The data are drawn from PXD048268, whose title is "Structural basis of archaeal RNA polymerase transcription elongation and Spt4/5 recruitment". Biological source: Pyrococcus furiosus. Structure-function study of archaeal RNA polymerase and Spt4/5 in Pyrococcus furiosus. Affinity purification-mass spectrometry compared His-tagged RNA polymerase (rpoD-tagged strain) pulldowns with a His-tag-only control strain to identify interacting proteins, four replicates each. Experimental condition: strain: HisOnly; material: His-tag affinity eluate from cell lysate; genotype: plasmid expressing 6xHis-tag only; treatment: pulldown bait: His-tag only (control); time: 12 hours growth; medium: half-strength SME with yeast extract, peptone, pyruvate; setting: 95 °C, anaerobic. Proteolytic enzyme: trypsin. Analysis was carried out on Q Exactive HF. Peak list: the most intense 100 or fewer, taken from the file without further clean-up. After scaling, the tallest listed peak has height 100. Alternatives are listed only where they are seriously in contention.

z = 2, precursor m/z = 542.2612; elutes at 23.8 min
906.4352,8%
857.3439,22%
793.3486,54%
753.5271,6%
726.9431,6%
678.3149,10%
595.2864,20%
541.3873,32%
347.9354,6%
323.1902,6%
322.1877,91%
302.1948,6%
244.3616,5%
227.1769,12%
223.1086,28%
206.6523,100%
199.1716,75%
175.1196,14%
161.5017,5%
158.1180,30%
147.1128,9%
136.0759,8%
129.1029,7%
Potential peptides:
#1 IIDM[Oxidation]SADFR - 99%
Modified residues: oxidation on M4
Error: +1.1 ppm
Explained intensity: 41%
Cleavages seen: 4 of 8
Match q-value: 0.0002
Protein: Putative [LysW]-L-2-aminoadipate/[LysW]-L-glutamate phosphate reductase (lysY, Q8U0B6)
Species: Pyrococcus furiosus
Precursor neutral mass: 1082.508 Da
Order taken from the database: D3-M4, S5-D7
Annotation: 175.1196 y1, 227.1769 b2, 322.1877 y2, 323.1902 y2 M+1, 595.2864 y5, 793.3486 y7-64, 857.3439 y7, 906.4352 y8-64